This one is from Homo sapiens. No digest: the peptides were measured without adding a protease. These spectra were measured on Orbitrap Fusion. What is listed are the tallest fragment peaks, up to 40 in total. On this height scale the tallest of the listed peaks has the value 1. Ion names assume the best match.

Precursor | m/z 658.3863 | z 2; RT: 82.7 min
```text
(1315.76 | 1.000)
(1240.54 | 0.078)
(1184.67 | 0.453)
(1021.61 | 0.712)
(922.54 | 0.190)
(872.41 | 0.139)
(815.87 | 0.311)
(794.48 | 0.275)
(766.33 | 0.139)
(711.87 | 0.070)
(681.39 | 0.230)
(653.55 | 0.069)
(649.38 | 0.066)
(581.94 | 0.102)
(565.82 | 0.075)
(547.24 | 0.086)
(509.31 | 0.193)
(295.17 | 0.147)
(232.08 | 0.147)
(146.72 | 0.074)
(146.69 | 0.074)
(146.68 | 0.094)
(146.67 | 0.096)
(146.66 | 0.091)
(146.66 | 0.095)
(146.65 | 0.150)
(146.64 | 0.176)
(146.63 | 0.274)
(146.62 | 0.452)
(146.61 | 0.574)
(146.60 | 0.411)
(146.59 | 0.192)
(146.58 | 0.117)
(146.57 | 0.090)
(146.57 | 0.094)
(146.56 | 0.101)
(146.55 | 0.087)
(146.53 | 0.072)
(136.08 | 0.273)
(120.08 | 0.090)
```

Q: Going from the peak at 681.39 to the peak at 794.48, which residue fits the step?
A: Measured gap 113.09 versus residue mass 113.08: a match to leucine or isoleucine (L/I).

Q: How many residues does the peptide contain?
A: The peptide has 11 residues.

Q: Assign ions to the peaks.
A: 295.17 y_2 +YL, 681.39 b_6, 794.48 b_7 +L, 922.54 b_8 +Q, 1021.61 b_9 +V, 1184.67 b_10 +Y, 649.38 prec-18^2, 1315.76 prec, 136.08 Imm-Y

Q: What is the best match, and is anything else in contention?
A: KQIDPVLQVYL
Confidence: very high, 99%
Runners-up: none close

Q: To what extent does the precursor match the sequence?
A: The deviation from the calculated m/z of 658.3846 is +2.5 ppm.